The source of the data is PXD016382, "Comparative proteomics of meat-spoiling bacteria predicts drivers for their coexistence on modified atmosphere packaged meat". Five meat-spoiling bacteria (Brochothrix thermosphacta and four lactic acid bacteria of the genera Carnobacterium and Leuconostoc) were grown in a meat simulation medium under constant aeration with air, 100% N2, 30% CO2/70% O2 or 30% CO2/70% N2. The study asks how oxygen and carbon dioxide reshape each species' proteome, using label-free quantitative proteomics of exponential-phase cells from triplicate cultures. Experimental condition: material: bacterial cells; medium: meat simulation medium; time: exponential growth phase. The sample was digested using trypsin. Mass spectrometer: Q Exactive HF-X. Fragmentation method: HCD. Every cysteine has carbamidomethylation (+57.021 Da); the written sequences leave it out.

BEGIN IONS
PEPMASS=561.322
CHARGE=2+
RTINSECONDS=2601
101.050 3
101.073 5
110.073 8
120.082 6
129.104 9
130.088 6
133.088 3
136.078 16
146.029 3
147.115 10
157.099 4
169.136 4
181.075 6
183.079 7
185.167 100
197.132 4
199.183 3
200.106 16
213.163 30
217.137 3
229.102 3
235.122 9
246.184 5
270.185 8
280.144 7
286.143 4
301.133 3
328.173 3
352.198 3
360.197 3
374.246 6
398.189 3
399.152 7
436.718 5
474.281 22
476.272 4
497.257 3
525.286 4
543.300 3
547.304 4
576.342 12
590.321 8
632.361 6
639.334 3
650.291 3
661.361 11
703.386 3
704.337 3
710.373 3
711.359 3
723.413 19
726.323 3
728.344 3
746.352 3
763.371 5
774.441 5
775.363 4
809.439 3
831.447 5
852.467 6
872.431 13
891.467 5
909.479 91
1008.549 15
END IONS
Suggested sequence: IVGEFTTNIK (near certain)
Elemental formula: C51H84N12O16
Calculated monoisotopic mass: 1120.6128 Da
Share of listed intensity explained: 55%
From protein: tRNA (Adenosine(37)-N6)-threonylcarbamoyltransferase complex dimerization subunit type 1 TsaB (tsaB, A0AAW9K3N9)
Precursor neutral mass: 1120.629 Da
Residues whose order the peaks leave open: N8-I9
Ion assignments:
a2: 185.167
y8: 909.479
b2: 213.163
y6: 723.413
y9: 1008.549
y5: 576.342
y1: 147.115
y1-H2O: 129.104
b3: 270.185
imm F: 120.082
y3: 374.246
y1-NH3: 130.088
y8-H2O: 891.467
int VG: 157.099
int VGE: 286.143
Another precursor seems to contribute: AQLPHYVPADDPMVK, 3+, precursor 560.96. Ions: b2 200.106, y2 246.184, y4 474.281, b5 547.304, y6 704.337, b6 710.373, b7 809.439, y8 872.431